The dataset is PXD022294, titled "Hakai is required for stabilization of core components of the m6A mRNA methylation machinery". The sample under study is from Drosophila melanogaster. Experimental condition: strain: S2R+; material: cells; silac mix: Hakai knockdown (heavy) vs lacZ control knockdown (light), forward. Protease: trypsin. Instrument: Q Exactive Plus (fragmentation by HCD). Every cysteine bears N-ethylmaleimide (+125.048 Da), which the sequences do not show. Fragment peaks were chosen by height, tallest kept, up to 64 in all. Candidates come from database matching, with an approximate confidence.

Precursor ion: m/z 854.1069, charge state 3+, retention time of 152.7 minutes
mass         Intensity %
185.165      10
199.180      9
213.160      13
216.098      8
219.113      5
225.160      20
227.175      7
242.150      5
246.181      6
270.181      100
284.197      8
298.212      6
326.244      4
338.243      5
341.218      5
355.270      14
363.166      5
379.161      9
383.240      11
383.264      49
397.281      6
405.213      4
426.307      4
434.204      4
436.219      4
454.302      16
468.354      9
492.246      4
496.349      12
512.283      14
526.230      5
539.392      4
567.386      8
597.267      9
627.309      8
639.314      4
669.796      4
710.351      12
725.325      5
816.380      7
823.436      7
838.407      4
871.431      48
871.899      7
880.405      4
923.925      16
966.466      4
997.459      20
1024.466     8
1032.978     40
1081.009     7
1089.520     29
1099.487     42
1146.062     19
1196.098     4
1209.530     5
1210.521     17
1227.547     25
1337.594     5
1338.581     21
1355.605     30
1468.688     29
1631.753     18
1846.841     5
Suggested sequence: GLVLIAFSQYLQQCPFDEHVK
Estimated probability: 99%
Next best: nothing close
Elemental formula: C119H178N28O33S
Matched intensity: 88%
Cleavages seen: 16 of 20
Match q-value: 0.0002
Measured neutral mass: 2559.299 Da
Identified fragments:
LV-CO internal	185.165
LI-CO internal	199.180
LV internal	213.160
SQ internal	216.098
AF internal	219.113
LI internal	227.175
LQ internal	242.150
y2	246.181
b3	270.181
LIA internal	298.212
LVL internal	326.244
a4	355.270
FSQ internal	363.166
SQY internal	379.161
y3	383.240
b4	383.264
VLIA internal	397.281
QYL internal	405.213
AFSQ internal	434.204
y7++	436.219
a5	468.354
SQYL internal	492.246
b5	496.349
y4	512.283
FSQY internal	526.230
a6	539.392
b6	567.386
y5	627.309
y10-NH3++	669.796
PFDEHV internal	725.325
y12++	816.380
y7	871.431
y13-NH3++	871.899
y13++	880.405
y14++	923.925
y15++	997.459
y16-NH3++	1024.466
y16++	1032.978
y17-NH3++	1081.009
y17++	1089.520
y8	1099.487
y18++	1146.062
y9-H2O	1209.530
y9-NH3	1210.521
y9	1227.547
y10-H2O	1337.594
y10-NH3	1338.581
y10	1355.605
y11	1468.688
y12	1631.753
y14	1846.841